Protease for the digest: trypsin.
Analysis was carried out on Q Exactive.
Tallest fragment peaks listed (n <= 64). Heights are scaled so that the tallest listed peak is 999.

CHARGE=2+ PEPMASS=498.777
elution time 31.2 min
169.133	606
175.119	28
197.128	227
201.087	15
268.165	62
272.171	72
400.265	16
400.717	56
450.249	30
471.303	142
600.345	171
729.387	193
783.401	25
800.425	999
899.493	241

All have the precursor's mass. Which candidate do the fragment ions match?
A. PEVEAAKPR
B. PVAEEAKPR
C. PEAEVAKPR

The answer is B. For the b and y ions, the match counts are 6 for A, 12 for B and 6 for C.

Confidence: very high
Fragment assignments:
169.133 → a2
175.119 → y1
197.128 → b2
201.087 → internal AE
268.165 → b3
272.171 → y2
400.265 → y3
400.717 → y7 2+
450.249 → y8 2+
471.303 → y4
600.345 → y5
729.387 → y6
783.401 → y7-NH3
800.425 → y7
899.493 → y8